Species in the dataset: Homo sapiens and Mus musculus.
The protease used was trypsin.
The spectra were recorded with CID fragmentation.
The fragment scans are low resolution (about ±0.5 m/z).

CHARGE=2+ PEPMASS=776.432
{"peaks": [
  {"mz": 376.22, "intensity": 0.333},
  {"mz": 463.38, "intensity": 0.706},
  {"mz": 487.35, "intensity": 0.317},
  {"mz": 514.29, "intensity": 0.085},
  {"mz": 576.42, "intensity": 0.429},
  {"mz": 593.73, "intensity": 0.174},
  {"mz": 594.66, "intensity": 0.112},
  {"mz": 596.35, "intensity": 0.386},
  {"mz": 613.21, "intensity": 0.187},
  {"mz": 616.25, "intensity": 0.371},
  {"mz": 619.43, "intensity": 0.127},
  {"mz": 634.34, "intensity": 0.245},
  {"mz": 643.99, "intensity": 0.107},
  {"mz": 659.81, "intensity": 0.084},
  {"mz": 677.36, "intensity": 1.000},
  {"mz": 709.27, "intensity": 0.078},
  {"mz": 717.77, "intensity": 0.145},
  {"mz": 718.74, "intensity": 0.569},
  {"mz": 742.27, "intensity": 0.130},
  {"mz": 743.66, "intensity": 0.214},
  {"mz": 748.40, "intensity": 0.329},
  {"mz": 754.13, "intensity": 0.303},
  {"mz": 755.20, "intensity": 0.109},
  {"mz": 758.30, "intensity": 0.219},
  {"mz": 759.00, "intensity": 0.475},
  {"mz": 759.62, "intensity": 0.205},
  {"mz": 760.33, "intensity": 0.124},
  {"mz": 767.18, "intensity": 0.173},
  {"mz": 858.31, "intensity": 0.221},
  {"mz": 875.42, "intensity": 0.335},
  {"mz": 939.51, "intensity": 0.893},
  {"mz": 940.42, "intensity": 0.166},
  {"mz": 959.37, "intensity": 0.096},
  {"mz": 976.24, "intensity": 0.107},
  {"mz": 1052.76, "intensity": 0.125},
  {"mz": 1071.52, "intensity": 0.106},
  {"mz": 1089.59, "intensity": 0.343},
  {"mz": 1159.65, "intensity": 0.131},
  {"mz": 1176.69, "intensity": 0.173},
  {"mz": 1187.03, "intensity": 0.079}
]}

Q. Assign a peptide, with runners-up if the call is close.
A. VDNGNIYVTLSK(tmt)
Certainty: 99%

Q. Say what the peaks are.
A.
376.22	y1
463.38	y2
576.42	y3
677.36	y4
939.51	y6
1052.76	y7
613.21	b6
875.42	b8
976.24	b9
1089.59	b10
1176.69	b11
758.30	b7-H2O
858.31	b8-NH3
959.37	b9-NH3
1071.52	b10-H2O
1159.65	b11-NH3
940.42	y6 iso1

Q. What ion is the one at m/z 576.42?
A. The ion y3 accounts for m/z 576.42: the last 3 residues (LSK), charge 1+.